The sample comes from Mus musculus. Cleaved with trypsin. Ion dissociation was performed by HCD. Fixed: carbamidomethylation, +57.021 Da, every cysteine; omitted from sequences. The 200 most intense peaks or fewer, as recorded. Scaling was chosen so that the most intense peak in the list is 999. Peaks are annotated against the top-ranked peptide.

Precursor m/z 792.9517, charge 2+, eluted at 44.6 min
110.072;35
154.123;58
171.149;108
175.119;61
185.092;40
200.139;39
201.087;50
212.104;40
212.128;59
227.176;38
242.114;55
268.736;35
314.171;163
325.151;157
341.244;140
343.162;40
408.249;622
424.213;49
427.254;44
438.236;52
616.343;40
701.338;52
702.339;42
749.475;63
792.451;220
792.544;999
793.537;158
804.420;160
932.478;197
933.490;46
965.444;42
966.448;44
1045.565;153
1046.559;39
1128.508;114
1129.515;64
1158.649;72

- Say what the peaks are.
  y1 at 175.119, b2 at 201.087, b3 at 314.171, b4 at 427.254, y5 at 616.343, y7 at 804.420, y8 at 932.478, y8 isotope at 933.490, y9 at 1045.565, y10 at 1158.649

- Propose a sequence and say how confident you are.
  AELLLLQSTAEQLR
How sure: near certain
Other possibilities: nothing close

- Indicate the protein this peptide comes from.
  Neuronal pentraxin receptor (Nptxr, Q99J85), residues 116 to 129.

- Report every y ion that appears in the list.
  y1, y5, y7, y8, y9 and y10.

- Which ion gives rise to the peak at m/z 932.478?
  The peak at m/z 932.478 belongs to y8, i.e. the last 8 residues (QSTAEQLR), charge 1+.

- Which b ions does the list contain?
  b2, b3 and b4.